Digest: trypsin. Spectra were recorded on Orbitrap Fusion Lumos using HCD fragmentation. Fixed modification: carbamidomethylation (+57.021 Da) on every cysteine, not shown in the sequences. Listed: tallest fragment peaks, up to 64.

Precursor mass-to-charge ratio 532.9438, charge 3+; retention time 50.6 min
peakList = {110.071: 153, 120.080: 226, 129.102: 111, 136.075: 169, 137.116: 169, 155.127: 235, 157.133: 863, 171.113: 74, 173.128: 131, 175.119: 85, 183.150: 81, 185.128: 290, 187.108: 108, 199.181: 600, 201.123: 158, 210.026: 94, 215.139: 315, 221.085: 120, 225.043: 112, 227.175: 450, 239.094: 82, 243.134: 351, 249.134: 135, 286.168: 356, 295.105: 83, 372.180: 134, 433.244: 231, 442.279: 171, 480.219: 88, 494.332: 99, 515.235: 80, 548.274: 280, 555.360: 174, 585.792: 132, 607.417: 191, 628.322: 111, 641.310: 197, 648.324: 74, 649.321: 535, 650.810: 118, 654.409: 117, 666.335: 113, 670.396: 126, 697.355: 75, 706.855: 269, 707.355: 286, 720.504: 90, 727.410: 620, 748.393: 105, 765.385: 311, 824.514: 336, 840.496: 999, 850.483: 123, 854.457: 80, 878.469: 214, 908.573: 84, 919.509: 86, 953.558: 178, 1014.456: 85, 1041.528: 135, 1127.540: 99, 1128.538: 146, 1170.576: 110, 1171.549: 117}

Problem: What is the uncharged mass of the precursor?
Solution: First m/z − 1.00728, then × 3: 1595.810 Da.

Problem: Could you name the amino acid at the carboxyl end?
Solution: K, that is, lysine.

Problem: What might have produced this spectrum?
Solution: AIIEEYLHLNDMK(+8.01)
Posterior probability: 0.99
Alternative assignments: none

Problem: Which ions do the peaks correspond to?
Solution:
- a2, 157.133
- y2, 286.168
- y6, 765.385
- b2, 185.128
- y11++ iso1, 707.355
- y11++, 706.855
- y1, 155.127
- y7, 878.469
- y10-H2O++, 641.310
- y1-H2O, 137.116
- Y immonium, 136.075
- H immonium, 110.071
- y8, 1041.528
- IEE internal, 372.180
- y9++, 585.792
- y5, 628.322
- y9, 1170.576
- HLND internal, 480.219
- y4, 515.235

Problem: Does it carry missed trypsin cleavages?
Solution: No site was missed.